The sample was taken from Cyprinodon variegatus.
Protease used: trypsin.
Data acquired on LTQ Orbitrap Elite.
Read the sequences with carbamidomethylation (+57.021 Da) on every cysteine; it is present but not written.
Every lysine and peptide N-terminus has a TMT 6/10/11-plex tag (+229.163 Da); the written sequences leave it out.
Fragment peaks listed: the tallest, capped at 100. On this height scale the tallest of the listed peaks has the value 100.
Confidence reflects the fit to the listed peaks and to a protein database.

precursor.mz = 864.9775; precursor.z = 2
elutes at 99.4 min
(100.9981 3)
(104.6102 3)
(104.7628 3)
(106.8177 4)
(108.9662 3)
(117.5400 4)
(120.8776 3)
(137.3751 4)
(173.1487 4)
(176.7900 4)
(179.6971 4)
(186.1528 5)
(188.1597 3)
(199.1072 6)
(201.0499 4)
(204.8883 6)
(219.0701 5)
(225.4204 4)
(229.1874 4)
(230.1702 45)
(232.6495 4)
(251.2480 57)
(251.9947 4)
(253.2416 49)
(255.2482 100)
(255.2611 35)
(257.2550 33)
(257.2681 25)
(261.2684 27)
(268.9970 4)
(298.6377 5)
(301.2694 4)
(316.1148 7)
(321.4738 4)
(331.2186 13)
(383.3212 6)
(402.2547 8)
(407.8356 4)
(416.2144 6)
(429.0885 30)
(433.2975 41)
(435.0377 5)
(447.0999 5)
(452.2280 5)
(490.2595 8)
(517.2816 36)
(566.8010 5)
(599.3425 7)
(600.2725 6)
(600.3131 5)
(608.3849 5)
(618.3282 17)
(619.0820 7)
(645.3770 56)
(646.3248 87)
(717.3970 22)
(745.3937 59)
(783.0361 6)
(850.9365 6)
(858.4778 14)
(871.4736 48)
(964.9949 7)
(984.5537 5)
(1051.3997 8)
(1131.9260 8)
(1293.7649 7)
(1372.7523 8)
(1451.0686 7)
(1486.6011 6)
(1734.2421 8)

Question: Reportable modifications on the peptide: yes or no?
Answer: Modifications to report: none.

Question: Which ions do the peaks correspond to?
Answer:
whole tag: 230.1702
int. ADE: 316.1148
b1: 331.2186
b2: 402.2547
y2: 433.2975
b3: 517.2816
a4: 618.3282
y4: 645.3770
b4: 646.3248
a5: 717.3970
b5: 745.3937
b6: 858.4778
y6: 871.4736
y7: 984.5537

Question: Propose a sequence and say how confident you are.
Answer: TADEVLPEPDGK
How sure: 99%
Alternatives: none close

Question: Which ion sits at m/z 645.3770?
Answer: Peak m/z 645.3770 -> y4: the last 4 residues (PDGK), charge 1+.

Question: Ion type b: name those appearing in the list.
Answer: b1, b2, b3, b4, b5 and b6.